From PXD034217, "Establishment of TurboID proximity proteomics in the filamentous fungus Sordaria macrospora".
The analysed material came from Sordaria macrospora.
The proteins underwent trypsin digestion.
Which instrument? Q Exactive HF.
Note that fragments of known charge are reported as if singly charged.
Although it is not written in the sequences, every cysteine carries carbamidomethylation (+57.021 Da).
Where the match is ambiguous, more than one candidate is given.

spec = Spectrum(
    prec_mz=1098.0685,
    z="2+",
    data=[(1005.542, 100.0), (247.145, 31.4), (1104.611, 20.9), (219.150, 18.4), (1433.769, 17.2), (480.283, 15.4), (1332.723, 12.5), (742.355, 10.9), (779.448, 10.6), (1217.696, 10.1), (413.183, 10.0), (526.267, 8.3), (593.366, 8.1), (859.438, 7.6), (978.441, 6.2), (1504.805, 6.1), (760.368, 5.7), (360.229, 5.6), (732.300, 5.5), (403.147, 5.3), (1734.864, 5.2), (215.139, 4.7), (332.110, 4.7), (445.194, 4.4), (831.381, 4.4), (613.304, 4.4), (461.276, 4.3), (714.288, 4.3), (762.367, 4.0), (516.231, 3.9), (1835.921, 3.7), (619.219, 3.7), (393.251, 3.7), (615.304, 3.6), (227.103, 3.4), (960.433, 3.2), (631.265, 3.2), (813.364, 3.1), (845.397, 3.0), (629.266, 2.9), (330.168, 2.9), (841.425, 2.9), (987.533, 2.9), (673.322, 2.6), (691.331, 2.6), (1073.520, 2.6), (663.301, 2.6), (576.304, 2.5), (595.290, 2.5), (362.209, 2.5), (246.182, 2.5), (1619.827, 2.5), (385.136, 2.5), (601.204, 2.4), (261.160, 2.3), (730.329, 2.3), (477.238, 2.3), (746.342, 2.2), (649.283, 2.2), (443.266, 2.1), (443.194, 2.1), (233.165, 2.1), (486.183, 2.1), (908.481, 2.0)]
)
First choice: VFITDDATDLVPEWLSFVK
Certainty: 99%
Modified residues: none | Calculated monoisotopic mass: 2194.1198 Da | Mass error: +1.2 ppm | Protein's organism: Sordaria macrospora | Neutral mass: 2194.122 Da | Order not fixed by the main ion series: V1-F2, V18-K19
Peak assignments:
internal-IT 215.139
a(2) 219.150
internal-PE 227.103
internal-FI-CO 233.165
y(2) 246.182
b(2) 247.145
internal-FI 261.160
internal-ITD 330.168
internal-TDD 332.110
b(3) 360.229
internal-FIT 362.209
y(3) 393.251
internal-TDDA 403.147
internal-PEW 413.183
b(4)-H2O 443.266
internal-ITDD 445.194
b(4) 461.276
internal-FITD 477.238
y(4) 480.283
internal-PEWL 526.267
b(5) 576.304
y(5) 593.366
internal-PEWLS 613.304
b(6)-H2O 673.322
b(6) 691.331
internal-PEWLSF 760.368
b(7) 762.367
y(6) 779.448
y(7) 908.481
b(9)-H2O 960.433
b(9) 978.441
y(8)-H2O 987.533
y(8) 1005.542
b(10)-H2O 1073.520
y(9) 1104.611
y(10) 1217.696
y(11) 1332.723
y(12) 1433.769
y(13) 1504.805
y(14) 1619.827
y(15) 1734.864
y(16) 1835.921